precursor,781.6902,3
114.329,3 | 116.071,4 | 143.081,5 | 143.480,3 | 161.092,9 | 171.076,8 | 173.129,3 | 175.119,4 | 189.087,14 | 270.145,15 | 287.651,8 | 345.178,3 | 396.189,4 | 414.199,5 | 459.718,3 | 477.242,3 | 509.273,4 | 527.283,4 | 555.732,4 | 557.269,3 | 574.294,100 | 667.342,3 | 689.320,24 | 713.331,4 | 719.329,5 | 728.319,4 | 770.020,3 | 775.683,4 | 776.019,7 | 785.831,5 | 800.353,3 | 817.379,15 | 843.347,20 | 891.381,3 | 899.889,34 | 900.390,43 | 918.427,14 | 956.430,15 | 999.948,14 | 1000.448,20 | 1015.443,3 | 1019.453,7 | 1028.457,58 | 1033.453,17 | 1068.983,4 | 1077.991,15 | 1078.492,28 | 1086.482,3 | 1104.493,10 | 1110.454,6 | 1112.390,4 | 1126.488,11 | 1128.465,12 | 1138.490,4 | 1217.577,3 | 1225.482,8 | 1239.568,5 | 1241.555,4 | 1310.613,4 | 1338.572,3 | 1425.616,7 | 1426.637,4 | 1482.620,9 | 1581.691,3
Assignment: no confident match
Measured neutral mass: 2342.049 Da

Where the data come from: The material is from Caenorhabditis elegans. The sample: treatment: BS3 cross-linking; dose: 0.5 mM BS3; extract: in-gel trypsin digest of cross-linked bands. Digestion: trypsin. Acquisition instrument: Orbitrap Ascend.